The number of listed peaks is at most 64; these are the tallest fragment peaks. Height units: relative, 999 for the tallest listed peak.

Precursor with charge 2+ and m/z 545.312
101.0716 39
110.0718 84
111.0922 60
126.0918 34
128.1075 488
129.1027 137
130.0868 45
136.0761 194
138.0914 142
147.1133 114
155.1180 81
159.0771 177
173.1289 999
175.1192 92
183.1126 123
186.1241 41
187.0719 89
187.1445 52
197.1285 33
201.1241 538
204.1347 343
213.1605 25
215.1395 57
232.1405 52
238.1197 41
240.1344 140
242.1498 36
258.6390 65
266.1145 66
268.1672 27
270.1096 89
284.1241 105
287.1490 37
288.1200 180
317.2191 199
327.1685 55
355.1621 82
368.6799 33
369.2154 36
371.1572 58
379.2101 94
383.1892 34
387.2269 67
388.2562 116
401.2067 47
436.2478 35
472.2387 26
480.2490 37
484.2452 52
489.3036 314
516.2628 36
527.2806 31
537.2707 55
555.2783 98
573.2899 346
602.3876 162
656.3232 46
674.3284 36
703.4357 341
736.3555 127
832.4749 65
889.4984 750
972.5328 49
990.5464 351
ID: VTGETITAIGK (secure, 99%)
PTMs: none; Matched intensity: 66%; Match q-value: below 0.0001; Observed mass: 1088.609 Da
Peaks accounted for:
- y1-H2O, 129.1027
- y1-NH3, 130.0868
- y1, 147.1133
- internal TG, 159.0771
- a2, 173.1289
- b2-H2O, 183.1126
- y2-H2O, 186.1241
- internal GE, 187.0719
- internal TI-CO, 187.1445
- internal TI-H2O, 197.1285
- b2, 201.1241
- y2, 204.1347
- internal TI, 215.1395
- b3-H2O, 240.1344
- internal AIG, 242.1498
- internal TGE-H2O, 270.1096
- internal TGE, 288.1200
- y3, 317.2191
- internal TITA, 387.2269
- y4, 388.2562
- internal GETI, 401.2067
- y9-H2O++, 436.2478
- y5, 489.3036
- y6, 602.3876
- y7, 703.4357
- y8, 832.4749
- y9, 889.4984
- y10-H2O, 972.5328
- y10, 990.5464

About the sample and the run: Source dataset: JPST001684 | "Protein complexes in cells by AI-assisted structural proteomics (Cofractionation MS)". Sample species: Bacillus subtilis subsp. subtilis str. 168. Protease for the digest: trypsin. Which instrument? Q Exactive.